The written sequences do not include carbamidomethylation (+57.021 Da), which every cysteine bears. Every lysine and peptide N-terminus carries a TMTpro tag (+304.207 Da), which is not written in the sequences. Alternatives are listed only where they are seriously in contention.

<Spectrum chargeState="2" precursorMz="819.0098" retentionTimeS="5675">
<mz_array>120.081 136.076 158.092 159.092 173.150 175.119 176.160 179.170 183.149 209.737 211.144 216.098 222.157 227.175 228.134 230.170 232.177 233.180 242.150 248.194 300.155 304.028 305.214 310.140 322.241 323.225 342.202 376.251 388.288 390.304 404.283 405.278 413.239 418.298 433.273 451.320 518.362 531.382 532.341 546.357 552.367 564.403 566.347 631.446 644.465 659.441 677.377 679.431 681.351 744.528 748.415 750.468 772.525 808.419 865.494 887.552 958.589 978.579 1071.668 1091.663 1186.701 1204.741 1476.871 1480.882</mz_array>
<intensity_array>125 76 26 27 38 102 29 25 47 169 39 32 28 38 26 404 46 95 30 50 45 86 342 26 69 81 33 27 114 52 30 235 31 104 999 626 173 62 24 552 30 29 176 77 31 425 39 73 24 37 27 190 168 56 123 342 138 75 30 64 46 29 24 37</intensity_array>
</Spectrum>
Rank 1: QLLADLIDK
Probability correct: 99%
PTMs: only the fixed ones | Molecular formula: C62[13C]14H131N13[15N]4O21 | Theoretical neutral mass: 1636.0057 Da | Error: -0.4 ppm | Backbone bonds with an ion: 6 of 8 | Observed mass: 1636.005 Da
Assignments:
- 227.175: internal LL
- 300.155: internal LAD
- 305.214: tag ion
- 342.202: internal DLI
- 405.278: a1+
- 413.239: internal LLAD
- 433.273: b1+
- 451.320: y1+
- 518.362: a2+
- 546.357: b2+
- 566.347: y2+
- 631.446: a3+
- 659.441: b3+
- 679.431: y3+
- 958.589: b6+
- 978.579: y6+
- 1071.668: b7+
- 1091.663: y7+
- 1186.701: b8+
- 1204.741: y8+

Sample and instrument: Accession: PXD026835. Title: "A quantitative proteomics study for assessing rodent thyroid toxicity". Derived from Rattus norvegicus. Sample conditions: strain: Wistar (RjHan:WI), male; material: liver; fraction: 1. enzyme=trypsin. The instrument in this experiment was Q Exactive HF; ions were fragmented by HCD.